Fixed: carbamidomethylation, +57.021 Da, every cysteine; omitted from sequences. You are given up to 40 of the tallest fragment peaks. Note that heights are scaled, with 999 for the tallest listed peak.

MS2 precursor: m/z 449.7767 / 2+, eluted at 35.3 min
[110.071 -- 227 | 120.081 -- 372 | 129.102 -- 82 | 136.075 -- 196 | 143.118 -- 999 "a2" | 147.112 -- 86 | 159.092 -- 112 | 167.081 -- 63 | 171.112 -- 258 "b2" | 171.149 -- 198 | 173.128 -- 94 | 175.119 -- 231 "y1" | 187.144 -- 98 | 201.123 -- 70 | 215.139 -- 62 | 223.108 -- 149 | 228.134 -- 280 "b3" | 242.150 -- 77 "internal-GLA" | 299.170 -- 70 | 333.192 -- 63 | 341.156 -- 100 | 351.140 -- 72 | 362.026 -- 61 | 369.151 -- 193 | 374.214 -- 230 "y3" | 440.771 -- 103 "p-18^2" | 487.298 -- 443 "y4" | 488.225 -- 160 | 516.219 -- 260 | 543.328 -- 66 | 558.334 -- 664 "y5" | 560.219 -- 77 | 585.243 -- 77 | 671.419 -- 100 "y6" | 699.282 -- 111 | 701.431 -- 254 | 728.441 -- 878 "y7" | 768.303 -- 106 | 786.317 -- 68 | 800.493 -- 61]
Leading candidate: GIGLAIAQR
Est. probability: 0.99
PTMs: none | Monoisotopic mass: 897.5396 Da | Share of listed intensity explained: 54% | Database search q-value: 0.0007 | From protein: 3-oxoacyl-[acyl-carrier-protein] reductase MabA (mabA, P9WGT3) | Neutral mass: 897.539 Da | Residues whose order the peaks leave open: G1-I2, A7-Q8

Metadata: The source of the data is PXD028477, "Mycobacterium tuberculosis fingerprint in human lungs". The study covers Homo sapiens and Mycobacterium tuberculosis H37Rv. Sample details: material: exhaled breath condensate; extract: total protein, trypsin digest. Proteins were proteolysed with trypsin. Instrument: Q Exactive HF-X.